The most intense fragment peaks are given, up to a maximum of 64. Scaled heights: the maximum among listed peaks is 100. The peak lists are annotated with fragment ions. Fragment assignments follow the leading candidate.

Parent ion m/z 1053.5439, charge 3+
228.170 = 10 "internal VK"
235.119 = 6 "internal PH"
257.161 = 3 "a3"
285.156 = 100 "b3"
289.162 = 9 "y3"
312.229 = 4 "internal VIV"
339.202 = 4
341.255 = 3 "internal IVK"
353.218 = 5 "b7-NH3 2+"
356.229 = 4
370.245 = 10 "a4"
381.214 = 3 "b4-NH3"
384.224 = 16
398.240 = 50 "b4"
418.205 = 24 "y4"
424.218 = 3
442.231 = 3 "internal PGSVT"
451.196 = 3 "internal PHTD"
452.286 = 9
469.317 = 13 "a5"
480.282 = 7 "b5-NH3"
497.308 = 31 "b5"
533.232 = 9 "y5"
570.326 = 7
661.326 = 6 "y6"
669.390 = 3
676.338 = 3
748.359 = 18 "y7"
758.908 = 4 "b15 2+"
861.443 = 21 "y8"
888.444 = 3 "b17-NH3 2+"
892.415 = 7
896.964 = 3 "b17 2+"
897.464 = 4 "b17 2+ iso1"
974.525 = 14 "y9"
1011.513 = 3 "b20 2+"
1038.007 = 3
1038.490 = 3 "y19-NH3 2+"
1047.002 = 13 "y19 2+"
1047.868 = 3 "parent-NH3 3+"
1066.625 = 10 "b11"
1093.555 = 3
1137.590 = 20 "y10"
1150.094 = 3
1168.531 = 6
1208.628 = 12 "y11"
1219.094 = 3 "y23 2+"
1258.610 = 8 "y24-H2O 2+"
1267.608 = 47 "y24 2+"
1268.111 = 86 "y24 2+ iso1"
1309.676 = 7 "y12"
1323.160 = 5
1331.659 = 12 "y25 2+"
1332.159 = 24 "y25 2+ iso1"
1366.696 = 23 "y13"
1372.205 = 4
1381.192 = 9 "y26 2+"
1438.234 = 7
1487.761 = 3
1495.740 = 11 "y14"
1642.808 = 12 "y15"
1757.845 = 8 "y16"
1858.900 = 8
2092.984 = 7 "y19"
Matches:
* GQVIVKPGSVTPHTDFEGTAYILSKDEGGR (prob. 99%)
PTMs: none | Molecular formula: C139H220N38O46 | Calculated mass: 3157.6044 Da | Mass error: +1.7 ppm | Intensity explained: 88% | Backbone bonds with an ion: 20 of 29 | From protein: Elongation factor Tu (tuf, A0ACD4B3X4) | Protein positions: 292-321 | Precursor neutral mass: 3157.610 Da | Residues whose order the peaks leave open: G1-V3, G8-T11, P12-T14, G28-R30

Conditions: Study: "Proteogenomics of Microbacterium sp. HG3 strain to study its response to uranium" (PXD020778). Taxonomy: Microbacterium sp. Sample details: strain: HG3. Proteolysis was carried out with trypsin. The experiment used Q Exactive HF as its mass spectrometer.